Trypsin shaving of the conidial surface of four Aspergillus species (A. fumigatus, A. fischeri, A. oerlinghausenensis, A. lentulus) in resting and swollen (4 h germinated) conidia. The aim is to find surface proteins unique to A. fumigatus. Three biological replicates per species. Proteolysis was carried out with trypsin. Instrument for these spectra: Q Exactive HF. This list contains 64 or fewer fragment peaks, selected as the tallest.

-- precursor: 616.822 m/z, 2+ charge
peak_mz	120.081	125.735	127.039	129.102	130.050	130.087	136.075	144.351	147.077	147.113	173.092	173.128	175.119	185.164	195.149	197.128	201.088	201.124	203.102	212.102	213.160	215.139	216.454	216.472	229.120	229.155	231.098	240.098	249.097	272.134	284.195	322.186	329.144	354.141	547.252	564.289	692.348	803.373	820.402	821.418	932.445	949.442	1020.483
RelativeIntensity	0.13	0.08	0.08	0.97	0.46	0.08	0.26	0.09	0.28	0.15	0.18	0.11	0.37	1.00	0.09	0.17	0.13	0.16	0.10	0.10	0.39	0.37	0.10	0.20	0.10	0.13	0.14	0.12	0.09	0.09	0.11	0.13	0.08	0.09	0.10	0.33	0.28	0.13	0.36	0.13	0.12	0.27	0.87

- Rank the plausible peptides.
  LVAEQQNQFR (prob. 99%)

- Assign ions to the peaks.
  120.081 [immonium F]; 173.092 [internal AE-CO]; 175.119 [y1]; 185.164 [a2]; 195.149 [b2-H2O]; 201.088 [internal AE]; 213.160 [b2]; 284.195 [b3]; 322.186 [y2]; 329.144 [internal AEQ]; 547.252 [y4-NH3]; 564.289 [y4]; 692.348 [y5]; 803.373 [y6-NH3]; 820.402 [y6]; 949.442 [y7]; 1020.483 [y8]